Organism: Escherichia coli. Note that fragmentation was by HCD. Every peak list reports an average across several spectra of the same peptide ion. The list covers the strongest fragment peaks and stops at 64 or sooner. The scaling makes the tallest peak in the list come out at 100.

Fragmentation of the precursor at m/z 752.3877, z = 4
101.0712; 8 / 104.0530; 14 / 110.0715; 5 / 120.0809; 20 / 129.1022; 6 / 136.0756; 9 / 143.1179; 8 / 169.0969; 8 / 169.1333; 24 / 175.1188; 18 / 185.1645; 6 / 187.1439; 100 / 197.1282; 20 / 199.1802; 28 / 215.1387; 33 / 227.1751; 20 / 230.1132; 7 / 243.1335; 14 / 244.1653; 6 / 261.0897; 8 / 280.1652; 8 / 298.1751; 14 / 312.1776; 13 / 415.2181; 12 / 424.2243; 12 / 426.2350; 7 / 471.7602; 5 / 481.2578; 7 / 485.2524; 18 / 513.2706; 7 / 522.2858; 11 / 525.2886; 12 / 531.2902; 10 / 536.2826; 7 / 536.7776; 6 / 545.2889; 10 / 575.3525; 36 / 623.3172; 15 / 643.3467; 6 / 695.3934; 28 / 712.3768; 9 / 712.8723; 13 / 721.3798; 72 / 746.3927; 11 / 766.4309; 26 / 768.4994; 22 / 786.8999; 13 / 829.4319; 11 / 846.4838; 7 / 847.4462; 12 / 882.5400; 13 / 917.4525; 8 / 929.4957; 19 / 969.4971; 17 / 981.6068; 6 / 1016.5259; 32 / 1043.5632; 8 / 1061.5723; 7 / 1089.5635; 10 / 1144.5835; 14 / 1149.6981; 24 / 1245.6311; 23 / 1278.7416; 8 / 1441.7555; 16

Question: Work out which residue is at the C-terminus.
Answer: The residue is arginine (R).

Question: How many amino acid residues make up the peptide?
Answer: 27 residues in total.

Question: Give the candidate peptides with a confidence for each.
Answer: TLPAHVNINTLEMMPVTQSYAGLNVHR - firm

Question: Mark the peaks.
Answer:
  187.14 a2
  721.38 y13^2
  215.14 b2
  1016.53 y9
  695.39 y6
  766.43 y7
  1245.63 y11
  197.13 b2-18
  929.50 y8
  175.12 y1
  1441.76 y13
  623.32 y11^2
  104.05 M immonium
  1144.58 y10
  298.18 internal PVT
  243.13 internal LE
  786.90 y14^2
  712.87 y13-17^2
  312.18 y2
  525.29 y4
  522.29 b10-18^2
  531.29 b10^2
  136.08 Y immonium
  712.38 y13-18^2
  261.09 internal EM
  101.07 Q immonium
  169.10 internal PA
  280.17 internal PVT-18
  1043.56 b10-18
  846.48 b8
  1061.57 b10
  426.24 internal PVTQ
  481.26 y13^3
  513.27 internal PVTQS
  230.11 internal TQ
  643.35 b12-18^2
  471.76 b9-18^2
  110.07 H immonium

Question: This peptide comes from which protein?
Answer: NADP-dependent 3-hydroxy acid dehydrogenase YdfG (ydfG, P39831), residues 221 to 247.

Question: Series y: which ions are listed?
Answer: y1, y2, y4, y6, y7, y8, y9, y10, y11, y13 and y14.

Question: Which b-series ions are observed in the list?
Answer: b2, b8 and b10.

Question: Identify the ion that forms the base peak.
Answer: m/z 187.1439: a2, the first 2 residues (TL), charge 1+, minus CO.